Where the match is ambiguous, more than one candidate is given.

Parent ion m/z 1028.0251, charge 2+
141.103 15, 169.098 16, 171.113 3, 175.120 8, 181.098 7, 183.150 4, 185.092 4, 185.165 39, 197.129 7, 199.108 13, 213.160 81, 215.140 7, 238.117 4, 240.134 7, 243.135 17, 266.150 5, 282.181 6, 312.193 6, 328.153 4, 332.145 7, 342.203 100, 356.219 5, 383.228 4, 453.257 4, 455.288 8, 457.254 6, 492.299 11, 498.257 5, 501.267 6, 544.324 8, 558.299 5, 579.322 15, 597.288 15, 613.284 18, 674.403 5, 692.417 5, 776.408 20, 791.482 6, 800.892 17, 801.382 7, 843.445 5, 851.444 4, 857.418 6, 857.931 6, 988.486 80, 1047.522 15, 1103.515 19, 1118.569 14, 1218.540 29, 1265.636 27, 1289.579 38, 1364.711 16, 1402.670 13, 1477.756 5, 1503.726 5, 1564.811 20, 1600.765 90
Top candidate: VLELPTLADDPDFATNPAR, high
Calculated monoisotopic mass: 2054.0320 Da
Precursor mass error: +1.8 ppm
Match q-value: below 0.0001
Source protein: L-carnitine dehydratase/bile acid-inducible protein F (Pden_4411, A1BAD1)
Protein's organism: Paracoccus denitrificans
Measured neutral mass: 2054.036 Da
Interpreted peaks:
m/z 141.10: PA-CO internal
m/z 169.10: PA internal
m/z 175.12: y1
m/z 181.10: PT-H2O internal
m/z 185.17: a2
m/z 197.13: TL-H2O internal
m/z 199.11: PT internal
m/z 213.16: b2
m/z 215.14: TL internal
m/z 243.14: LE internal
m/z 312.19: LPT internal
m/z 342.20: b3
m/z 356.22: LEL internal
m/z 383.23: PTLA internal
m/z 455.29: b4
m/z 457.25: y4
m/z 498.26: PTLAD internal
m/z 558.30: y5
m/z 613.28: PTLADD internal
m/z 776.41: y7
m/z 800.89: y15^2+
m/z 857.42: y16^2+
m/z 988.49: y9
m/z 1103.52: y10
m/z 1218.54: y11
m/z 1289.58: y12
m/z 1402.67: y13
m/z 1503.73: y14
m/z 1600.77: y15
Another precursor seems to contribute: IGAIHSIVFAGFSPDALANR (2+), giving b2 171.11, y5 544.32, b6 579.32, b8 791.48, y10 1047.52, y11 1118.57, y12 1265.64, y15 1564.81

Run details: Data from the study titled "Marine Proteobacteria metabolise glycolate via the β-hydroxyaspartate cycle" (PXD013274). The sample was obtained from Paracoccus denitrificans PD1222. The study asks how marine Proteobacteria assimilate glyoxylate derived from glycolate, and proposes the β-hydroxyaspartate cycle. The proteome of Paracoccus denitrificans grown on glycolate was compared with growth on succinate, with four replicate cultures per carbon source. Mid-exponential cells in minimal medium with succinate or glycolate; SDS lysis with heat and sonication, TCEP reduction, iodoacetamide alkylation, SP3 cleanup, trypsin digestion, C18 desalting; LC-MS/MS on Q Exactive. Sample details: strain: PD1222; material: cells; time: mid-exponential phase; extract: SDS lysate, tryptic peptides (SP3). Enzyme: trypsin. Acquisition instrument: Q Exactive.